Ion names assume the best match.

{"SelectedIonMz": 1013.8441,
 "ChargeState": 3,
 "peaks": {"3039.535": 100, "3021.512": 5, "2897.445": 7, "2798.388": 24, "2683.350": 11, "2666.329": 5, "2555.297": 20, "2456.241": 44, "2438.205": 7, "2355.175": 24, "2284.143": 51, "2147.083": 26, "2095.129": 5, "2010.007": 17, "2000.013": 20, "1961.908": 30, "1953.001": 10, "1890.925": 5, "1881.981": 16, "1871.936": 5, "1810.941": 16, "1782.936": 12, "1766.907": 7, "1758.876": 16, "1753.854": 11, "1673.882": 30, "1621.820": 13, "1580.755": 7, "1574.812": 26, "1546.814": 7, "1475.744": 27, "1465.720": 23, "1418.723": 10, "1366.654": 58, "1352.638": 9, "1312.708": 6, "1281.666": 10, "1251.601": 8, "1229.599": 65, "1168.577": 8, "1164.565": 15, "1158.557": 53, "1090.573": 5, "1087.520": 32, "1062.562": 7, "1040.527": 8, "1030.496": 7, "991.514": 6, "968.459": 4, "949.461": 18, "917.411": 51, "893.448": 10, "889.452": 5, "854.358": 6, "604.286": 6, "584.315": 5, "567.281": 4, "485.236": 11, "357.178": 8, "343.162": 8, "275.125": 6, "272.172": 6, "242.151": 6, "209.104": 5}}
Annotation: 604.286 (y4), 917.411 (y7 +PSE), 1030.496 (y8 +L), 1087.520 (y9 +G), 1158.557 (y10 +A), 1229.599 (y11 +A), 1366.654 (y12 +H), 1465.720 (y13 +V), 1621.820 (y15 +GV), 1758.876 (y16 +H), 2000.013 (y19 +GAL), 2147.083 (y20 +F), 2284.143 (y21 +H), 2355.175 (y22 +A), 2456.241 (y23 +T), 2555.297 (y24 +V), 2683.350 (y25 +Q), 2798.388 (y26 +D), 2897.445 (y27 +V), 242.151 (b3 +AAV), 357.178 (b4 +D), 485.236 (b5 +Q), 893.448 (b9), 1040.527 (b10 +F), 1168.577 (b12 +GA), 1281.666 (b13 +L), 1418.723 (b14 +H), 1475.744 (b15 +G), 1574.812 (b16 +V), 1673.882 (b17 +V), 1810.941 (b18 +H), 1881.981 (b19 +A), 1953.001 (b20 +A), 991.514 (y19-H2O^2), 2438.205 (y23-H2O), 2666.329 (y25-NH3), 567.281 (b6-NH3), 1546.814 (a16), 1782.936 (a18), 3039.535 (precursor), 209.104 (AH internal), 343.162 (VDQ internal)
Plausible peptides:
1) AAVDQVTAHFGALHGVVHAAGLPSEQWDR [high]
PTMs: none
Molecular formula: C135H203N41O40
Calculated mass: 3038.5111 Da
Matched intensity: 83%
Bond coverage: 21 of 28
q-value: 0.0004
Source protein: Phthiocerol/phenolphthiocerol synthesis polyketide synthase type I PpsE (ppsE3, A0ABY3ZBR3)
Position in protein: 1263-1291
Precursor neutral mass: 3038.510 Da

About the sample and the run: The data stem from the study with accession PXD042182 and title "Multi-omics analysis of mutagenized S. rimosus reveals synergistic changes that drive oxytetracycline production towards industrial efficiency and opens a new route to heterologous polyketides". Derived from Streptomyces rimosus subsp. rimosus. Enzyme: trypsin. Spectra from Q Exactive HF. Fragments with a clear isotope pattern were recalculated as singly charged ions.